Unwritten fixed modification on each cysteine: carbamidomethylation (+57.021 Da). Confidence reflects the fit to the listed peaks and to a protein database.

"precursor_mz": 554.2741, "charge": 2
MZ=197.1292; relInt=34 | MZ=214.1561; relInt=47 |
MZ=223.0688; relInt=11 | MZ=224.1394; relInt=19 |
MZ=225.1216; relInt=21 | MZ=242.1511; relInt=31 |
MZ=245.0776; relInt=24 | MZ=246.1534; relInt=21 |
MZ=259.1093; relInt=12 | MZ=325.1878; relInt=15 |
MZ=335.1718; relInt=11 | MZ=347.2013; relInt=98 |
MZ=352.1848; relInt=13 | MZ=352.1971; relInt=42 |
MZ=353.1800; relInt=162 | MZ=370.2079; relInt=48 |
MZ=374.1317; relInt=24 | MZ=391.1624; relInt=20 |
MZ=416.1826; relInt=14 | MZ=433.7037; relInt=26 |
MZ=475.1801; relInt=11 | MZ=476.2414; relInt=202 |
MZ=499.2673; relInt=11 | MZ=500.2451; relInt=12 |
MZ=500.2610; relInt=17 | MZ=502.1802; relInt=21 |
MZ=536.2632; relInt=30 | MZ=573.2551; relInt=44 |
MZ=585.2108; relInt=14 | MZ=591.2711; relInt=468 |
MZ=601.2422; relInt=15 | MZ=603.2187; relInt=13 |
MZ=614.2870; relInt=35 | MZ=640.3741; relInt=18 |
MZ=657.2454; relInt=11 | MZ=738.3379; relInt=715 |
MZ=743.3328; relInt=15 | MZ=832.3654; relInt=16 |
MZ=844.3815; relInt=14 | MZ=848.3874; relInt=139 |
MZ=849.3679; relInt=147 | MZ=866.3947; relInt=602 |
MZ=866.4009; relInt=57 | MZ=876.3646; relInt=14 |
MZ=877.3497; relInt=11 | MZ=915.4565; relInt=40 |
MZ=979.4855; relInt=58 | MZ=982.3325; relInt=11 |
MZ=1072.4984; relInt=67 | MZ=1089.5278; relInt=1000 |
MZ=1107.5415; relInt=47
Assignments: a2 = 214.1561; b2-H2O = 224.1394; b2-NH3 = 225.1216; b2 = 242.1511; internal-DE = 245.0776; y2 = 246.1534; y3 = 347.2013; b3-H2O = 352.1971; b3-NH3 = 353.1800; b3 = 370.2079; internal-QFD = 391.1624; y7 2+ = 433.7037; y4 = 476.2414; b4-H2O = 499.2673; b4-NH3 = 500.2451; y5-H2O = 573.2551; y5 = 591.2711; b5-H2O = 614.2870; y6 = 738.3379; b6-H2O = 743.3328; b7-H2O = 844.3815; y7-H2O = 848.3874; y7-NH3 = 849.3679; y7 = 866.4009; y8 = 979.4855; prec = 1107.5415
Assignment: QIQFDETAR
Assignment confidence: 0.99
Other possibilities: none in contention
Formula: C47H74N14O17; Monoisotopic mass: 1106.5356 Da; Share of listed intensity explained: 55%; Residues whose order the peaks leave open: A8-R9

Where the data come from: Origin (species): Akkermansia muciniphila ATCC BAA-835. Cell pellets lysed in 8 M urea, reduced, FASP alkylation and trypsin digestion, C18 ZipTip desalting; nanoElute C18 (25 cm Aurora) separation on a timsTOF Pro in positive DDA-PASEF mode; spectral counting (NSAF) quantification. Recorded for this sample: strain: ATCC BAA-835; treatment: monoculture; medium: BHI base medium; material: cell pellet; time: 24 h. The digesting enzyme was trypsin. Mass spectrometer used: timsTOF Pro.